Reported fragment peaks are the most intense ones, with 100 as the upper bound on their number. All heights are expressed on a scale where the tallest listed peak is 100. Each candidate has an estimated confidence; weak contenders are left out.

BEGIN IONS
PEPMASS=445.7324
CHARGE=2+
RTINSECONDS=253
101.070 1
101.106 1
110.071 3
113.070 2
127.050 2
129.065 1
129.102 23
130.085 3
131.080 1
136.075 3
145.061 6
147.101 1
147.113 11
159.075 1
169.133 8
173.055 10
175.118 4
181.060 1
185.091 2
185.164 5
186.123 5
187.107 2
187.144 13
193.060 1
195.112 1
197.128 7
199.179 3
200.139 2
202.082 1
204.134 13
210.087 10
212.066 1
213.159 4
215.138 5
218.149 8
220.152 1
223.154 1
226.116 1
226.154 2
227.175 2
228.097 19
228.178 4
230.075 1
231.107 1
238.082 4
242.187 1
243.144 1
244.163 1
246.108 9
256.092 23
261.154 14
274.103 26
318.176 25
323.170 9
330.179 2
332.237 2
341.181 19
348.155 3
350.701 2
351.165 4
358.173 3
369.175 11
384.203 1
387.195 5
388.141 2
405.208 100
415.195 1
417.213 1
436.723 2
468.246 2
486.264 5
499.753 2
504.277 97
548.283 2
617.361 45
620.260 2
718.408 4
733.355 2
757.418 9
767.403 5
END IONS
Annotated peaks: 101.11 immonium K | 129.10 y1-H2O | 130.09 y1-NH3 | 131.08 internal-GT-CO | 145.06 a2 | 147.11 y1 | 159.08 internal-GT | 173.06 b2 | 185.16 internal-LV-CO | 186.12 y2-H2O | 187.11 y2-NH3 | 187.14 internal-TL-CO | 197.13 internal-TL-H2O | 202.08 internal-SGG | 204.13 y2 | 213.16 internal-LV | 215.14 internal-TL | 243.14 y3-H2O | 246.11 a3 | 256.09 b3-H2O | 261.15 y3 | 274.10 b3 | 318.18 y4 | 350.70 y8-H2O^2 | 369.18 b4-H2O | 405.21 y5 | 436.72 parent-H2O^2 | 468.25 b5-H2O | 504.28 y6 | 617.36 y7 | 718.41 y8 | 757.42 y9-H2O
First choice: DGTLVSGGGK
Confidence in the match: 0.99
Alternatives: none in contention
Mods: none; Elemental formula: C36H63N11O15; Calculated mass: 889.4505 Da; Error: -0.3 ppm; Share of listed intensity explained: 74%; Backbone bonds with an ion: 8 of 9; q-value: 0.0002

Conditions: Cleavage enzyme: trypsin. Source instrument: Orbitrap Fusion Lumos.